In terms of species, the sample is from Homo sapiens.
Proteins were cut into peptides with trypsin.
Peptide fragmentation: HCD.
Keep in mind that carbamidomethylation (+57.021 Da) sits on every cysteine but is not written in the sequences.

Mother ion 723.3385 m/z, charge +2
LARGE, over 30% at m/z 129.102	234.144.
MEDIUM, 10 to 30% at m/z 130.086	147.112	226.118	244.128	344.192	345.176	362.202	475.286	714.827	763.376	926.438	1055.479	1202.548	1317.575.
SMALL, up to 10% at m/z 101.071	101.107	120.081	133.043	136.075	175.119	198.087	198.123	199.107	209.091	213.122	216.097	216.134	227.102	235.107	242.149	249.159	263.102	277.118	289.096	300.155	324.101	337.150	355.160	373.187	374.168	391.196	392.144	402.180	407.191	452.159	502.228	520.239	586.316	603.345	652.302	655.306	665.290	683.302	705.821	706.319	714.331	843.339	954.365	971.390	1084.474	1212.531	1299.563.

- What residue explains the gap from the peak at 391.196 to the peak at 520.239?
  The observed gap, 129.043, agrees with the residue mass of glutamate (E), 129.043.

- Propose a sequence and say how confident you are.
  KDFEYCQLQSK (0.99)

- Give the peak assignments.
  101.071 (immonium Q), 101.107 (a1), 120.081 (immonium F), 129.102 (y1-H2O), 130.086 (y1-NH3), 133.043 (immonium C(cam)), 136.075 (immonium Y), 147.112 (y1), 198.087 (QS-H2O internal), 216.097 (QS internal), 216.134 (a2), 226.118 (b2-H2O), 227.102 (b2-NH3), 234.144 (y2), 235.107 (DF-CO internal), 242.149 (QL internal), 244.128 (b2), 263.102 (DF internal), 277.118 (FE internal), 289.096 (CQ internal), 324.101 (YC internal), 344.192 (y3-H2O), 345.176 (y3-NH3), 362.202 (y3), 373.187 (b3-H2O), 374.168 (b3-NH3), 391.196 (b3), 392.144 (DFE internal), 402.180 (CQL internal), 452.159 (YCQ internal), 475.286 (y4), 502.228 (b4-H2O), 520.239 (b4), 586.316 (y5-NH3), 603.345 (y5), 655.306 (a5), 665.290 (b5-H2O), 683.302 (b5), 714.331 (precursor-H2O++), 714.827 (precursor-NH3++), 763.376 (y6), 843.339 (b6), 926.438 (y7), 954.365 (b7-NH3), 971.390 (b7), 1055.479 (y8), 1084.474 (b8), 1202.548 (y9), 1212.531 (b9), 1299.563 (b10), 1317.575 (y10)

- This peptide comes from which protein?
  Myosin-3 (MYH3, P11055), residues 1084 to 1094.

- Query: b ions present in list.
  b2, b3, b4, b5, b6, b7, b8, b9 and b10.